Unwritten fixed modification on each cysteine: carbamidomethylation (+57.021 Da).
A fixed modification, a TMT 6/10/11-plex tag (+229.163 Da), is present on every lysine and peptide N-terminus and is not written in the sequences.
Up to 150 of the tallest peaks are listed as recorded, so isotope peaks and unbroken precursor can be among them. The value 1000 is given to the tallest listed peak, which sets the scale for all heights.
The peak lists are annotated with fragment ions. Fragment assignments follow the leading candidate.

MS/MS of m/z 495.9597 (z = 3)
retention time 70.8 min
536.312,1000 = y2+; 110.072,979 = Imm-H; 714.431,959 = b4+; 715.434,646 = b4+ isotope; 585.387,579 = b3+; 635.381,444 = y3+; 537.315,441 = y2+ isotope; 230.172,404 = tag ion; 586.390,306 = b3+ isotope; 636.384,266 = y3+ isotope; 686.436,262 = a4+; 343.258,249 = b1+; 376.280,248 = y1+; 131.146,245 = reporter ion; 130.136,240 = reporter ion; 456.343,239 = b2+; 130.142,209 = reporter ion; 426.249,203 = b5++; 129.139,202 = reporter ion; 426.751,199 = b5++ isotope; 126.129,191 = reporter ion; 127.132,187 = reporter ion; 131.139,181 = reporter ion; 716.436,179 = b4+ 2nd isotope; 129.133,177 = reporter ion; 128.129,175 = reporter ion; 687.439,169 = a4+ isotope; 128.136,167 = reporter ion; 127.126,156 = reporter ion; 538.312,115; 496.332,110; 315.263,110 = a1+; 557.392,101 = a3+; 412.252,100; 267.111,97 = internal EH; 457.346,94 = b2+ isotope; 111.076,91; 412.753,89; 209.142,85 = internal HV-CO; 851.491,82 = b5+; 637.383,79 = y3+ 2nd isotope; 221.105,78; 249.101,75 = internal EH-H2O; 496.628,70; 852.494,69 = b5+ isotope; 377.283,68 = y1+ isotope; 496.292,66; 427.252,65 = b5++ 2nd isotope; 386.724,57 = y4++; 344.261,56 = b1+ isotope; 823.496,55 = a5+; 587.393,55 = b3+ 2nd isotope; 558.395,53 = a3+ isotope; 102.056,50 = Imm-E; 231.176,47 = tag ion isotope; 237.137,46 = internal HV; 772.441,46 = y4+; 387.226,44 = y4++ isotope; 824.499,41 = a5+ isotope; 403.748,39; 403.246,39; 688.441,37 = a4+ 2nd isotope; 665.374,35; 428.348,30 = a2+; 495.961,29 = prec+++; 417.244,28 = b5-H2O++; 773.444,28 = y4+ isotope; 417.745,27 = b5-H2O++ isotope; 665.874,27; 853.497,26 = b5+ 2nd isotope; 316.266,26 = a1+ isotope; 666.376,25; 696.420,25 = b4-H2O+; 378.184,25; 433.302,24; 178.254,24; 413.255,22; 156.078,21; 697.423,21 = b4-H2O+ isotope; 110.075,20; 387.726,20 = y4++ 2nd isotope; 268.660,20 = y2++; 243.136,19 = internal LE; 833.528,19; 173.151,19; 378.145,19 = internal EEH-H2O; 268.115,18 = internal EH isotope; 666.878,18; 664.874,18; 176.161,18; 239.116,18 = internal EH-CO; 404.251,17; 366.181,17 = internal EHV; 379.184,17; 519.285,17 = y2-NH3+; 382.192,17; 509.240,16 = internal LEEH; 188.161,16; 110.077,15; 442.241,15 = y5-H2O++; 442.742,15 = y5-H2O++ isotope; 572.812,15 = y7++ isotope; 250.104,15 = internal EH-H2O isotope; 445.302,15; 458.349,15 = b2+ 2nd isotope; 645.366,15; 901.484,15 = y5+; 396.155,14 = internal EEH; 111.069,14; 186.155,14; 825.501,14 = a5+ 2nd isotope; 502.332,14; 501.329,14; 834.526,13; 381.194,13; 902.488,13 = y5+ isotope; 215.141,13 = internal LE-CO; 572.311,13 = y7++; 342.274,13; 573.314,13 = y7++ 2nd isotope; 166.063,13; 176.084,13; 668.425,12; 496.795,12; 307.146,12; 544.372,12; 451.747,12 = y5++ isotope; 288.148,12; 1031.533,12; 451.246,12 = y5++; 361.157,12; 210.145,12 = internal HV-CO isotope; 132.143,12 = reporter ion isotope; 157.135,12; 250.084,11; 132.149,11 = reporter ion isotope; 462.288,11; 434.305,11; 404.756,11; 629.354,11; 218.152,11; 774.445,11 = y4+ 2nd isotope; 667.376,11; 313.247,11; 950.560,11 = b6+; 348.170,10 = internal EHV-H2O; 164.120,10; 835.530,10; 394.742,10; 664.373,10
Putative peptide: ILEEHVCK
Estimated probability: 99%
Lower-ranked matches: none close
Mods: only the fixed ones
Elemental formula: C60[13C]8H114N14[15N]2O18S
Intensity explained: 89%
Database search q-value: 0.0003
Precursor neutral mass: 1484.857 Da
Stretches of unproven order: none

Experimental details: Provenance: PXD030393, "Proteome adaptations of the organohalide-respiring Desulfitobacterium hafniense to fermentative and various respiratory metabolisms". The sample was sourced from Desulfitobacterium hafniense DCB-2. Sample details: strain: DCB-2; material: cells; extract: OFF-Gel peptide fraction; fraction: 05. Proteolysis was carried out with trypsin. MS2 spectra: HCD, acquired on Orbitrap Fusion Lumos.